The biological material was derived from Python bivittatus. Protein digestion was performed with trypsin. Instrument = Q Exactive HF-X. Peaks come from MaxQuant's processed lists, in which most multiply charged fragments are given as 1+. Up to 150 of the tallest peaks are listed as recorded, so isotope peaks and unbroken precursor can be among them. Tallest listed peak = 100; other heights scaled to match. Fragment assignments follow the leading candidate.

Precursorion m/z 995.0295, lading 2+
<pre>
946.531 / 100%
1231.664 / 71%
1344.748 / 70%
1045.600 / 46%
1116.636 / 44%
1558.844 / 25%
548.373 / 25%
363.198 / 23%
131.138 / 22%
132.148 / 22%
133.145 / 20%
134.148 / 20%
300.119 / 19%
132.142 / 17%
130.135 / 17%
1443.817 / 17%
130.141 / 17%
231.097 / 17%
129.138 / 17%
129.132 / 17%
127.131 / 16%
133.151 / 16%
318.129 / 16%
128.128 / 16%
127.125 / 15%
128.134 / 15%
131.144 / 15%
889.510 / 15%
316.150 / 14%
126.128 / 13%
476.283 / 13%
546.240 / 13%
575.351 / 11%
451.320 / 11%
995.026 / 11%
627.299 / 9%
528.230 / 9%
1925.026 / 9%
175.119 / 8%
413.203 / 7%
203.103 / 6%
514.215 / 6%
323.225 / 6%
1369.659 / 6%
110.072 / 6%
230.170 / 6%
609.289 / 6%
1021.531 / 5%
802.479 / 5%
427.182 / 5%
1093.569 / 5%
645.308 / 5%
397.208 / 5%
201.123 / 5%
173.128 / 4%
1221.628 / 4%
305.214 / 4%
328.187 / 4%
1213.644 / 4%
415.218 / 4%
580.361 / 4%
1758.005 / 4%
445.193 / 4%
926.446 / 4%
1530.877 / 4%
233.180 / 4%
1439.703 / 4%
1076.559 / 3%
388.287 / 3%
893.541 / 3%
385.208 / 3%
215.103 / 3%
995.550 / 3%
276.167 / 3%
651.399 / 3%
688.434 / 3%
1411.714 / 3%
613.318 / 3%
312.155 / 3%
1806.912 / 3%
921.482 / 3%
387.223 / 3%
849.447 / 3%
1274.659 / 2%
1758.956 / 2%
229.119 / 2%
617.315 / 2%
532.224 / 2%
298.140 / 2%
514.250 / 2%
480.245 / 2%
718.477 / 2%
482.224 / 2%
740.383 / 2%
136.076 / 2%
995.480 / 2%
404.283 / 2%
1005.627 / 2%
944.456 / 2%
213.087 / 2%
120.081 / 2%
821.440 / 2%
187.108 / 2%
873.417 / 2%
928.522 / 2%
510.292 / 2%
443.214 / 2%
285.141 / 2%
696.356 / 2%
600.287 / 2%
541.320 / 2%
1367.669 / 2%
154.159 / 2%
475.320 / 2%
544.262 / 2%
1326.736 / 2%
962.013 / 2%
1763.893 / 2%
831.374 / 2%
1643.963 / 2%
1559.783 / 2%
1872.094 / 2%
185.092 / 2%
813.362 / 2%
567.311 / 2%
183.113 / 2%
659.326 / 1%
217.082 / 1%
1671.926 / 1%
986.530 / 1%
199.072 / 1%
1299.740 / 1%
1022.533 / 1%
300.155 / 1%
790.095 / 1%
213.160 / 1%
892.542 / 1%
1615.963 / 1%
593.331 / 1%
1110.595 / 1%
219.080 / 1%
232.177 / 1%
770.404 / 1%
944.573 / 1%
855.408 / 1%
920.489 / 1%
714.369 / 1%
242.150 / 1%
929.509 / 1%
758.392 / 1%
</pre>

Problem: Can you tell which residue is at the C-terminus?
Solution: The residue is arginine (R).

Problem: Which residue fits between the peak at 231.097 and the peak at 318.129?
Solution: Spacing 87.032 -> serine (S), residue mass 87.032.

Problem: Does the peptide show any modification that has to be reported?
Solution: No, nothing to report.

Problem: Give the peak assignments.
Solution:
| m/z | ion |
|---|---|
| 126.128 | tag reporter |
| 127.125 | tag reporter |
| 127.131 | tag reporter |
| 128.128 | tag reporter |
| 128.134 | tag reporter |
| 129.132 | tag reporter |
| 129.138 | tag reporter |
| 130.135 | tag reporter |
| 130.141 | tag reporter |
| 131.138 | tag reporter |
| 131.144 | tag reporter |
| 132.142 | tag reporter |
| 132.148 | tag reporter |
| 133.145 | tag reporter |
| 133.151 | tag reporter |
| 134.148 | tag reporter |
| 173.128 | int. SI-28 |
| 175.119 | y1 |
| 183.113 | int. SI-18 |
| 187.108 | int. DV-28 |
| 199.072 | int. ES-18 |
| 201.123 | int. SI |
| 203.103 | a2 |
| 213.087 | b2-18 |
| 213.160 | int. VL |
| 215.103 | int. DV |
| 217.082 | int. ES |
| 229.119 | int. ID |
| 231.097 | b2 |
| 276.167 | y2 |
| 298.140 | int. SID-18 |
| 300.119 | b3-18 |
| 300.155 | int. LDA |
| 316.150 | int. SID |
| 318.129 | b3 |
| 328.187 | int. IDV |
| 363.198 | y3 |
| 413.203 | b4-18 |
| 415.218 | int. SIDV |
| 443.214 | int. DVLD |
| 445.193 | int. ESID |
| 476.283 | y4 |
| 528.230 | b5-18 |
| 546.240 | b5 |
| 575.351 | y5 |
| 617.315 | a6 |
| 627.299 | b6-18 |
| 645.308 | b6 |
| 688.434 | y6 |
| 740.383 | b7-18 |
| 758.392 | b7 |
| 802.479 | y7 |
| 855.408 | b8-18 |
| 873.417 | b8 |
| 889.510 | y8 |
| 926.446 | b9-18 |
| 928.522 | y9-18 |
| 929.509 | y9-17 |
| 944.456 | b9 |
| 946.531 | y9 |
| 995.026 | precursor^2 |
| 1045.600 | y10 |
| 1116.636 | y11 |
| 1213.644 | y12-18 |
| 1231.664 | y12 |
| 1326.736 | y13-18 |
| 1344.748 | y13 |
| 1443.817 | y14 |
| 1558.844 | y15 |
| 1671.926 | y16 |
| 1758.956 | y17 |

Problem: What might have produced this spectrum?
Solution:
  TESIDVLDAVGSNIVISTR, probability 99%

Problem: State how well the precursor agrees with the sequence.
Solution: Theoretical m/z 995.0286; mass error +0.9 ppm.

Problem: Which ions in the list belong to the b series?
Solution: b2, b3, b5, b6, b7, b8 and b9.

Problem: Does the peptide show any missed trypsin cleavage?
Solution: Zero missed sites.

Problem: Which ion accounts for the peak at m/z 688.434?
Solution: The ion observed at m/z 688.434 is y6. It represents the last 6 residues (IVISTR), charge 1+.